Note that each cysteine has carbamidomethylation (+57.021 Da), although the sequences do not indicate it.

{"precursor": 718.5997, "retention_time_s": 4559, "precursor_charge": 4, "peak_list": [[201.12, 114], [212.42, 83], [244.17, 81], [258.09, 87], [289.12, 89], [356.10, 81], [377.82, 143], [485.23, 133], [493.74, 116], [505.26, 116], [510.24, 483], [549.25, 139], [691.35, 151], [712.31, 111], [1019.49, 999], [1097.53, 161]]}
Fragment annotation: y5 at 505.26 | y7 at 691.35 | y10 at 1019.49 | y10^2 at 510.24 | b9^2 at 549.25 | IS internal at 201.12 | PC internal at 258.09
Proposed peptides:
1. LWTHTSDQQVSAISNPSPCASVTAEGK | 0.60
2. other | 0.40

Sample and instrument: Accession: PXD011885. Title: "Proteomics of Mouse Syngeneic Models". The specimen is from Mus musculus. Conditions of this sample: strain: RENCA; tumor type: renal cancer; extract: membrane-enriched fraction. Cleavage enzyme: trypsin. Instrument used: Q Exactive. Fragmentation used: HCD.